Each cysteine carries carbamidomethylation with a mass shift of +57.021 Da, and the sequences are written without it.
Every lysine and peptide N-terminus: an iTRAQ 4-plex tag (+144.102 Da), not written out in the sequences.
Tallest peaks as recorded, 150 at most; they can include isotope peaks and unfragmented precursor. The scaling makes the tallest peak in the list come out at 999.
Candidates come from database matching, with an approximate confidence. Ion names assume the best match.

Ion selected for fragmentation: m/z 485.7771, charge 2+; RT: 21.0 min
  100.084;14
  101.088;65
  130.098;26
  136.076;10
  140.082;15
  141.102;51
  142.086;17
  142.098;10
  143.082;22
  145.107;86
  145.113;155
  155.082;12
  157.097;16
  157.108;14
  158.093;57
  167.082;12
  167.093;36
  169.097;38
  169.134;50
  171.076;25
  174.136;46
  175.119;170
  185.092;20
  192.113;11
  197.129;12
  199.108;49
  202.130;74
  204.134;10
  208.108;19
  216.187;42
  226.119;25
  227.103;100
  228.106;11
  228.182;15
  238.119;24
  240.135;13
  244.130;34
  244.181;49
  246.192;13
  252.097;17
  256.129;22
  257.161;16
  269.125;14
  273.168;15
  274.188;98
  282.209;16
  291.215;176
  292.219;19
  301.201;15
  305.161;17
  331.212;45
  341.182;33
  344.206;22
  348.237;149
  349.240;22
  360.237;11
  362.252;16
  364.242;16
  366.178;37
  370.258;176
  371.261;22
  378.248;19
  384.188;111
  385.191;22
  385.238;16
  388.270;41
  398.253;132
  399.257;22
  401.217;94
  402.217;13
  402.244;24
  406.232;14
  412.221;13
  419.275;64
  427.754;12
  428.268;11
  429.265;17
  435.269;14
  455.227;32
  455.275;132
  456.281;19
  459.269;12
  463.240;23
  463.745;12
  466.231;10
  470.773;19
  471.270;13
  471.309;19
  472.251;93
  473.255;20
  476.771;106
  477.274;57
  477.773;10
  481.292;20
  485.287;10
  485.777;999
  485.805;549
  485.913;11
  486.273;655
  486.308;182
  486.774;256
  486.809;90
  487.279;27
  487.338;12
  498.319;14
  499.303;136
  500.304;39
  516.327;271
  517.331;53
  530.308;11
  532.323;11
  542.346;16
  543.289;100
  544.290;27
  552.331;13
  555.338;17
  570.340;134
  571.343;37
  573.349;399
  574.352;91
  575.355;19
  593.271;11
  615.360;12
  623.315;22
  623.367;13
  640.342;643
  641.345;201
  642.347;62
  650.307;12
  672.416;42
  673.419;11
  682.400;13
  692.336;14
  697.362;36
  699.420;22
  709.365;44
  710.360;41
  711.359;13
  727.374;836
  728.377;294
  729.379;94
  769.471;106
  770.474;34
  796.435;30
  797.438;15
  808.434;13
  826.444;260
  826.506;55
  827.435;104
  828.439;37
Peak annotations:
internal PA-28 141.102
internal AA 143.082
internal SP-28 157.097
y1-18 157.108
y1-17 158.093
internal SP-18 167.082
internal PA 169.097
y1 175.119
internal SP 185.092
internal PE-28 199.108
a1 216.187
internal PE 227.103
internal PE iso1 228.106
internal SPA-18 238.119
internal PAA 240.135
b1 244.181
internal SPA 256.129
b2 331.212
y3-17 384.188
y3-17 iso1 385.191
y3 401.217
y3 iso1 402.217
b3 428.268
y4-17 455.227
internal PAAPE 466.231
a4 471.309
y4 472.251
y4 iso1 473.255
precursor-18^2 476.771
precursor-18^2 iso1 477.274
precursor-18^2 iso2 477.773
b4-18 481.292
precursor^2 485.777
b4 499.303
b4 iso1 500.304
a5 542.346
y5 543.289
y5 iso1 544.290
b5-18 552.331
b5 570.340
b5 iso1 571.343
y6-17 623.315
y6 640.342
y6 iso1 641.345
y6 iso2 642.347
y7-18 709.365
y7 727.374
y7 iso1 728.377
y7 iso2 729.379
b7 796.435
b7 iso1 797.438
What it could be:
#1 VSPAAPER	0.99
Calculated mass: 969.5365 Da
Precursor error: +3.2 ppm
Share of listed intensity explained: 47%
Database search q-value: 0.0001
Protein: Cell surface glycoprotein MUC18 (MCAM, P43121)
Neutral mass: 969.540 Da
Residues whose order the peaks leave open: P6-E7

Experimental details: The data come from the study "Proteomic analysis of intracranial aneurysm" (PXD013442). The sample was taken from Homo sapiens. Experimental condition: material: brain vessel tissue; groups in itraq mix: control and three intracranial aneurysm subgroups (pooled). The peptides come from proteins digested with trypsin. The peptide ions were fragmented by HCD; the mass spectrometer was LTQ Orbitrap.